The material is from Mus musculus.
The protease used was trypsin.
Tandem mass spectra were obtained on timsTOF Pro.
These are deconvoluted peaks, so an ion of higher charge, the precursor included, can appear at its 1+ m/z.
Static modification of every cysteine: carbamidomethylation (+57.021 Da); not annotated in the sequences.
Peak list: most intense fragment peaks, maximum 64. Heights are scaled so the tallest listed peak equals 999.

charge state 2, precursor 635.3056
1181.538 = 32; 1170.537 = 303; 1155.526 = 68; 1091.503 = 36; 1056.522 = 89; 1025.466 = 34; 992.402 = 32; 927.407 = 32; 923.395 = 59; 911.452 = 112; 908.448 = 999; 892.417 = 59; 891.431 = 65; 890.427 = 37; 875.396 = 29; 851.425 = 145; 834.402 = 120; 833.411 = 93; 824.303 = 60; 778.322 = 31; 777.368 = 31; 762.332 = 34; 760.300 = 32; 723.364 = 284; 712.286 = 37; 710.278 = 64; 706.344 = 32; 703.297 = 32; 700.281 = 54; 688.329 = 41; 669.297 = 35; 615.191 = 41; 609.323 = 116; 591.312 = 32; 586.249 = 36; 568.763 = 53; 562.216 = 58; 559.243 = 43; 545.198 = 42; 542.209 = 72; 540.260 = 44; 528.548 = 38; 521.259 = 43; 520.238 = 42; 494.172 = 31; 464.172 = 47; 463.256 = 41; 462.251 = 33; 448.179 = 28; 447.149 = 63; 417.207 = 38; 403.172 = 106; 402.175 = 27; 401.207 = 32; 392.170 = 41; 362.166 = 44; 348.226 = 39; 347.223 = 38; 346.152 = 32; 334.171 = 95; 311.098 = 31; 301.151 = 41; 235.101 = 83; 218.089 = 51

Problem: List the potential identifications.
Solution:
1. VN[+0.9840]FGQNFDSLK - 98%

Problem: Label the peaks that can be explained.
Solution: 334.17 (a3) | 347.22 (y3) | 362.17 (b3) | 417.21 (y7-H2O++) | 448.18 (internal N[+0.9840]FGQ) | 462.25 (y4) | 464.17 (internal NFDS) | 591.31 (y5-H2O) | 609.32 (y5) | 706.34 (y6-NH3) | 723.36 (y6) | 833.41 (y7-H2O) | 834.40 (y7-NH3) | 851.43 (y7) | 890.43 (y8-H2O) | 891.43 (y8-NH3) | 908.45 (y8) | 923.40 (b8) | 992.40 (b9-H2O) | 1170.54 (y10)